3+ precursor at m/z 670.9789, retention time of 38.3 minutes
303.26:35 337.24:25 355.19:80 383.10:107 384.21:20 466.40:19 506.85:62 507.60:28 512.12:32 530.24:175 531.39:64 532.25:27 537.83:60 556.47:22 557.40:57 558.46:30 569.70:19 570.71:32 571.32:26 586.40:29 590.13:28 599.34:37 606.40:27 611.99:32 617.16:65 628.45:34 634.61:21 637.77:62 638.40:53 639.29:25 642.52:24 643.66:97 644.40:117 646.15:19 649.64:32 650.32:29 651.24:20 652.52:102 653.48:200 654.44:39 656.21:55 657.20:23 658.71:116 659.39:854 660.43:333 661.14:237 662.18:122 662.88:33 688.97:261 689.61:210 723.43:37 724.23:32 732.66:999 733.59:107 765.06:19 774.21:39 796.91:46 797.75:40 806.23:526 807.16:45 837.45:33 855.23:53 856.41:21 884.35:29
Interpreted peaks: y2+ +QR (303.26), y5+ +NLE (659.39), y12++ (688.97), y13++ +S (732.66), y14++ +M[Oxidation] (806.23), b4-H2O+ (383.10), b5-H2O+ (530.24), b5-H2O+ isotope (531.39)
Matches: {"EN[Deamidated]GVM[Oxidation]SGPPLSEHNLEQR": 0.85}
Intensity explained: 48%; Bond coverage: 5 of 17; Precursor neutral mass: 2009.915 Da; Residues the ladder does not order: E1-V4, G7-H13, N14-E16, Q17-R18

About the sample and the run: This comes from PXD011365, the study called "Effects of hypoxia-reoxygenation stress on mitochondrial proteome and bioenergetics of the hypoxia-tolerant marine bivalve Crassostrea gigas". The sample analysed here came from Magallana gigas. Recorded for this sample: material: gill mitochondria. Digestion: trypsin. The data were collected using CID fragmentation. Fragment tolerance: 0.5 m/z.